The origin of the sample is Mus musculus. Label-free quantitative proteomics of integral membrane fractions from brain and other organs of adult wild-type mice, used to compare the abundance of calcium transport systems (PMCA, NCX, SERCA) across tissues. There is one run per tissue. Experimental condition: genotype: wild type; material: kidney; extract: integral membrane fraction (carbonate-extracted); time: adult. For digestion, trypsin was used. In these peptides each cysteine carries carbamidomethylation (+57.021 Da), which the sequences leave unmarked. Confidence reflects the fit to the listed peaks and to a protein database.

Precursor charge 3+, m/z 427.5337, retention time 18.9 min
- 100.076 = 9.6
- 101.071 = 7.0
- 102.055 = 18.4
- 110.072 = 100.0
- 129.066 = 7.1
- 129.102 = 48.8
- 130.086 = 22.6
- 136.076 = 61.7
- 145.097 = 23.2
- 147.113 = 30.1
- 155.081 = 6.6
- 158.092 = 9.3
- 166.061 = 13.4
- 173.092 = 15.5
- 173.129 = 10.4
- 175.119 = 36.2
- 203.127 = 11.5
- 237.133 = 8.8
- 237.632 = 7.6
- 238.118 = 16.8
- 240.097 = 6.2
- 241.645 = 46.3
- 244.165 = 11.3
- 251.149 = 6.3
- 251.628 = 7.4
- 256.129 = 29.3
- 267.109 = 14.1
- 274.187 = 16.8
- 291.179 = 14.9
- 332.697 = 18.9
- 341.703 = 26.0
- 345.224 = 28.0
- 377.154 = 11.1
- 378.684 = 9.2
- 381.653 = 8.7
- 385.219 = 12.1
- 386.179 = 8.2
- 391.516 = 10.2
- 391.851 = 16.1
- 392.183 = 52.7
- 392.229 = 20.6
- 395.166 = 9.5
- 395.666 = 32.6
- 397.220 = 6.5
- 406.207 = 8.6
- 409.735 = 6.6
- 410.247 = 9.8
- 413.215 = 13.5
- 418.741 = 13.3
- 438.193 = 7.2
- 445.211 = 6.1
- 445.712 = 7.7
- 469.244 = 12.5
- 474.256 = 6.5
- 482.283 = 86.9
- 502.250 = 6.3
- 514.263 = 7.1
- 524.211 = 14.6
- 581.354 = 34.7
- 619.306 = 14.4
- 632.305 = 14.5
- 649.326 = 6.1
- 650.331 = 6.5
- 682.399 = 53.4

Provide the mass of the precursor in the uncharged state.
1279.579 Da = 3 × (m/z − 1.00728).

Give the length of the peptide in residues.
10 residues.

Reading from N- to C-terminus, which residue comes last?
Residue: lysine (K).

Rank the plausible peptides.
IHNHM(ox)PEMQK [almost certain, 99%]

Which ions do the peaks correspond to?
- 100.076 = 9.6 unknown
- 101.071 = 7.0 Q immonium
- 102.055 = 18.4 E immonium
- 110.072 = 100.0 H immonium
- 129.066 = 7.1 unknown
- 129.102 = 48.8 y1-18
- 130.086 = 22.6 y1-17
- 136.076 = 61.7 unknown
- 145.097 = 23.2 unknown
- 147.113 = 30.1 y1
- 155.081 = 6.6 unknown
- 158.092 = 9.3 unknown
- 166.061 = 13.4 unknown
- 173.092 = 15.5 unknown
- 173.129 = 10.4 unknown
- 175.119 = 36.2 unknown
- 203.127 = 11.5 unknown
- 237.133 = 8.8 unknown
- 237.632 = 7.6 unknown
- 238.118 = 16.8 unknown
- 240.097 = 6.2 unknown
- 241.645 = 46.3 unknown
- 244.165 = 11.3 unknown
- 251.149 = 6.3 b2
- 251.628 = 7.4 b4^2+
- 256.129 = 29.3 unknown
- 267.109 = 14.1 unknown
- 274.187 = 16.8 unknown
- 291.179 = 14.9 unknown
- 332.697 = 18.9 unknown
- 341.703 = 26.0 unknown
- 345.224 = 28.0 unknown
- 377.154 = 11.1 unknown
- 378.684 = 9.2 unknown
- 381.653 = 8.7 unknown
- 385.219 = 12.1 unknown
- 386.179 = 8.2 unknown
- 391.516 = 10.2 unknown
- 391.851 = 16.1 unknown
- 392.183 = 52.7 unknown
- 392.229 = 20.6 unknown
- 395.166 = 9.5 unknown
- 395.666 = 32.6 unknown
- 397.220 = 6.5 unknown
- 406.207 = 8.6 y3
- 409.735 = 6.6 unknown
- 410.247 = 9.8 unknown
- 413.215 = 13.5 unknown
- 418.741 = 13.3 unknown
- 438.193 = 7.2 b7^2+
- 445.211 = 6.1 unknown
- 445.712 = 7.7 unknown
- 469.244 = 12.5 unknown
- 474.256 = 6.5 a4
- 482.283 = 86.9 unknown
- 502.250 = 6.3 b4
- 514.263 = 7.1 unknown
- 524.211 = 14.6 unknown
- 581.354 = 34.7 unknown
- 619.306 = 14.4 unknown
- 632.305 = 14.5 y5
- 649.326 = 6.1 unknown
- 650.331 = 6.5 unknown
- 682.399 = 53.4 unknown